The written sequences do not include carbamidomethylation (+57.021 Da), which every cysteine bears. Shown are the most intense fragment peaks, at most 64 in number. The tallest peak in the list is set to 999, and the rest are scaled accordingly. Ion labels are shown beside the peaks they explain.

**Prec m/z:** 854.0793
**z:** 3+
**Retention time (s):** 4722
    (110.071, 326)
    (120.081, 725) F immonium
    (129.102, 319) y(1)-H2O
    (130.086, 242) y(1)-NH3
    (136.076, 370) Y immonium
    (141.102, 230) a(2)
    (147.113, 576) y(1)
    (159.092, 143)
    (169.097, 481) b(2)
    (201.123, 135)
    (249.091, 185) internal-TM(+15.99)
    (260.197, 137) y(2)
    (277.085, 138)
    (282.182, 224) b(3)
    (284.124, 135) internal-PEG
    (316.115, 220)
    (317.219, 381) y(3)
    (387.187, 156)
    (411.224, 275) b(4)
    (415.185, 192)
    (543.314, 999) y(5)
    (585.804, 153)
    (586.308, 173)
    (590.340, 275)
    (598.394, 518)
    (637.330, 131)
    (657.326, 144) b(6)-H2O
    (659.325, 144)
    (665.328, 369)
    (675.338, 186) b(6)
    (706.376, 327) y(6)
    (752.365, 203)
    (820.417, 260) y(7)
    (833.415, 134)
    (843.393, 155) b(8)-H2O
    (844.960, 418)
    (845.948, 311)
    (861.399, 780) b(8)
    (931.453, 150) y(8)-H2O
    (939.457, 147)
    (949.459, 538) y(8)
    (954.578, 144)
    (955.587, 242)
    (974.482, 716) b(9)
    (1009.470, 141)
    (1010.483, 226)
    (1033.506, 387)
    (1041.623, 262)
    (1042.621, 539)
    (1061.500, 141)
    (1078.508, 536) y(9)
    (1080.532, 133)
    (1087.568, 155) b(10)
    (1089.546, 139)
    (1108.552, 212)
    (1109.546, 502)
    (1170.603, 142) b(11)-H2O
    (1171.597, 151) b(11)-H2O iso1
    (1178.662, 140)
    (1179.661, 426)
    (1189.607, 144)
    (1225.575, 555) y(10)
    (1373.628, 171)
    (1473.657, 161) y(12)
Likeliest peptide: PAIETYGEILTM(+15.99)FEENYPEGLK
Probability correct: 99%
Modified residues: oxidation on M12
Formula: C116H174N24O39S
Calculated mass: 2559.2091 Da
Intensity explained: 55%
Source protein: Putative SEC14-like protein 2 (sec14l7, A0A2U9BAF6)
Species: Scophthalmus maximus
Neutral mass: 2559.216 Da

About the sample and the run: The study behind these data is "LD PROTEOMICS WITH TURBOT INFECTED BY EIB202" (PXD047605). This one is from Scophthalmus maximus. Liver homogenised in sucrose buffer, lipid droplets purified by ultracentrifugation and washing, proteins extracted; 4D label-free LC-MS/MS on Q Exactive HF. Experimental condition: material: liver lipid droplets; time: 48 hours post-injection; treatment: PBS injection (control). Enzyme: trypsin. MS instrument: Q Exactive HF | fragmentation: HCD.